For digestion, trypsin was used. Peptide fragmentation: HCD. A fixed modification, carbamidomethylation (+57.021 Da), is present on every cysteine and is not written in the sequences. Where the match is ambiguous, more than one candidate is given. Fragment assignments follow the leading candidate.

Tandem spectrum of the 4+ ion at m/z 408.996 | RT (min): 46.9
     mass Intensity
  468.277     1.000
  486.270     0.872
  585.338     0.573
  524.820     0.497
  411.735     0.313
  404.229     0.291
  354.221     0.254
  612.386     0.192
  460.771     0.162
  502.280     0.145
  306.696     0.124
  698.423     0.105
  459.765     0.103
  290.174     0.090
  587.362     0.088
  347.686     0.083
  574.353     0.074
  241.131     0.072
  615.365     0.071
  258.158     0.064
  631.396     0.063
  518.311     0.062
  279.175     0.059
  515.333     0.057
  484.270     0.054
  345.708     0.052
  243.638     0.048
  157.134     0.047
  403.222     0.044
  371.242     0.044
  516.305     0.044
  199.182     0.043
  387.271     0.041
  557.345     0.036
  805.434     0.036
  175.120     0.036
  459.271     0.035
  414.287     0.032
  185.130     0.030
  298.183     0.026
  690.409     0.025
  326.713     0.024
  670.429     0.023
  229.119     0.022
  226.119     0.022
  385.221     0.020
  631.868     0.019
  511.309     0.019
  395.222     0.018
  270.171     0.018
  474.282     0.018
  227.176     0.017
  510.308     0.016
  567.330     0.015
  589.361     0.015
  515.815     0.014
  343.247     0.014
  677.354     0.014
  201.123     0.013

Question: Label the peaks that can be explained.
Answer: 199.182 is internal-LL-CO | 201.123 is internal-ID-CO | 227.176 is internal-LL | 229.119 is internal-ID | 241.131 is b2-NH3 | 243.638 is b4++ | 258.158 is b2 | 343.247 is a3 | 345.708 is y5-NH3++ | 354.221 is y5++ | 371.242 is b3 | 385.221 is internal-RID | 403.222 is y6-NH3++ | 411.735 is y6++ | 459.271 is y11+++ | 459.765 is y7-NH3++ | 468.277 is y7++ | 486.270 is b4 | 511.309 is y12+++ | 515.815 is y8-H2O++ | 516.305 is y8-NH3++ | 524.820 is y8++ | 557.345 is a5 | 567.330 is b5-H2O | 574.353 is y9++ | 585.338 is b5 | 589.361 is y4-NH3 | 631.868 is y10++ | 670.429 is a6 | 690.409 is y5-NH3 | 698.423 is b6 | 805.434 is y6-NH3

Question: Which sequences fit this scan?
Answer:
1) TRIDVLLDTFRRK | 99%
Looks chimeric with: RPFTIPQVLR/3 at m/z 409.59, with 175.120 is y1 | 387.271 is y3 | 502.280 is b4 | 515.333 is y4 | 612.386 is y5 | 615.365 is b5